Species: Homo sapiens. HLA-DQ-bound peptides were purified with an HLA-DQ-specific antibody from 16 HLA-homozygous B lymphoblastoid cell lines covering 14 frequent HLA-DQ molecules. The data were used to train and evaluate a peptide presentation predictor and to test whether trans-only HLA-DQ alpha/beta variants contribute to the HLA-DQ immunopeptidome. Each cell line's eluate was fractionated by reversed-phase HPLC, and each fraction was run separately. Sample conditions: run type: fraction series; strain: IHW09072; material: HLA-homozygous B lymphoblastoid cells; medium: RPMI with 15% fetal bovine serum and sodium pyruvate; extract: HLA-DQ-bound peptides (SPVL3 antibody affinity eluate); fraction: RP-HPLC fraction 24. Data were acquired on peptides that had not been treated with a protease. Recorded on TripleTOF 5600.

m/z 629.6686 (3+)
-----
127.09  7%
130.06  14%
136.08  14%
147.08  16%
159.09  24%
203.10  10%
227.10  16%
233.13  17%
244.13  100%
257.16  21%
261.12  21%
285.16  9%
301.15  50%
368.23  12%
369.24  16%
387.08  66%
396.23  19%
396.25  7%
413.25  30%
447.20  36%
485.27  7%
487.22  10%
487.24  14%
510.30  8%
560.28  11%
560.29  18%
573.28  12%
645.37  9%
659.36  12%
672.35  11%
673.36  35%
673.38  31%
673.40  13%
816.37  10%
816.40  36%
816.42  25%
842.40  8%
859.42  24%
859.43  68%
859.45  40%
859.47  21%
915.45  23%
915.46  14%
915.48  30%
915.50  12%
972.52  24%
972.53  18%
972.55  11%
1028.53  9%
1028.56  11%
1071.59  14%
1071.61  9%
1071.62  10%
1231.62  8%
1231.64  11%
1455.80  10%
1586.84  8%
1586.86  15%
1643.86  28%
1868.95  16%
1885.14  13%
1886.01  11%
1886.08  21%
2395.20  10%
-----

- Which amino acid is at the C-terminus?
  Glutamine, symbol Q.

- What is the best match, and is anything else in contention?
  * KNGIPYWIVKNSWGPQ - 99%

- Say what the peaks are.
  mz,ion
147.08,y1
244.13,y2
301.15,y3
487.22,y4
816.40,y7
915.46,y8
1028.56,y9
413.25,b4
510.30,b5
673.36,b6
859.45,b7
972.53,b8
1071.59,b9
1586.84,b13
1643.86,b14
227.10,y2-NH3
396.23,b4-NH3
842.40,b7-NH3
645.37,a6
447.20,PYW internal
659.36,PYWIV internal
136.08,immonium Y
159.09,immonium W

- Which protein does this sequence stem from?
  Pro-cathepsin H (CTSH, P09668), residues 291 to 306.

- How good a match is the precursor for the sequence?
  The expected m/z is 629.6686, making the error 0.0 ppm.

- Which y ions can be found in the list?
  y1, y2, y3, y4, y7, y8 and y9.